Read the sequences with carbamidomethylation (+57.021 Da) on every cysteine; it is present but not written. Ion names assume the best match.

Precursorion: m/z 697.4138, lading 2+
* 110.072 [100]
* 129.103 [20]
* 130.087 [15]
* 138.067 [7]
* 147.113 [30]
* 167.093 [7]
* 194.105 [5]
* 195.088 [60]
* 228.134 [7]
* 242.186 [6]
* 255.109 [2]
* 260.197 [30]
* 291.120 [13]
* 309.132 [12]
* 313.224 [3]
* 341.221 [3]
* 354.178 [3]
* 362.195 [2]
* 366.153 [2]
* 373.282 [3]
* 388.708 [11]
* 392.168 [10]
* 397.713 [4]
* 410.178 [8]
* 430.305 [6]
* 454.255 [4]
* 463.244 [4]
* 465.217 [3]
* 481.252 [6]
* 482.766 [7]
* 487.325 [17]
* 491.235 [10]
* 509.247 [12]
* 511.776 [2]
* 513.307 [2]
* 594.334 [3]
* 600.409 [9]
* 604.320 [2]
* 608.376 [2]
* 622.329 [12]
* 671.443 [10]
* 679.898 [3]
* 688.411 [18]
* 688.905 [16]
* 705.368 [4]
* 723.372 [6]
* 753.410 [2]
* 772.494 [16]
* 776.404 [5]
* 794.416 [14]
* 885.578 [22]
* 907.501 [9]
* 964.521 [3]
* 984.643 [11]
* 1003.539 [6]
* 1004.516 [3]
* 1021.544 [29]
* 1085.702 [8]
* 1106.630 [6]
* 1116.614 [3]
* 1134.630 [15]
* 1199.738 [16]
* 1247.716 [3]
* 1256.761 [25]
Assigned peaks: [(147.113, "y1"), (260.197, "y2"), (373.282, "y3"), (430.305, "y4"), (487.325, "y5"), (600.409, "y6"), (671.443, "y7"), (772.494, "y8"), (885.578, "y9"), (984.643, "y10"), (1085.702, "y11"), (1199.738, "y12"), (1256.761, "y13"), (195.088, "b2"), (309.132, "b3"), (410.178, "b4"), (509.247, "b5"), (622.329, "b6"), (362.195, "b7++"), (794.416, "b8"), (397.713, "b8++"), (907.501, "b9"), (454.255, "b9++"), (964.521, "b10"), (482.766, "b10++"), (1021.544, "b11"), (1134.630, "b12"), (1247.716, "b13"), (129.103, "y1-H2O"), (130.087, "y1-NH3"), (242.186, "y2-H2O"), (291.120, "b3-H2O"), (392.168, "b4-H2O"), (491.235, "b5-H2O"), (604.320, "b6-H2O"), (705.368, "b7-H2O"), (776.404, "b8-H2O"), (388.708, "b8-H2O++"), (1003.539, "b11-H2O"), (1004.516, "b11-NH3"), (1116.614, "b12-H2O"), (167.093, "a2"), (481.252, "a5"), (594.334, "a6"), (1106.630, "a12"), (688.411, "parent-H2O++"), (688.905, "parent-NH3++"), (228.134, "internal LGG"), (341.221, "internal LGGI"), (110.072, "immonium H")]
Peptide matches:
  HGNTVLTALGGILK: very high
Mods: none; Cleavages seen: 13 of 13; Stretches of unproven order: none

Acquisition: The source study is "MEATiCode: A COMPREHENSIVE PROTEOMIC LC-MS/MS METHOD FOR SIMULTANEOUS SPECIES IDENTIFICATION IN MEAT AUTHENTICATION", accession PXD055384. Experimental condition: extract: ammonium bicarbonate protein extract, tryptic digest. The sample was digested using trypsin. Fragmentation by HCD; spectra measured on Q Exactive.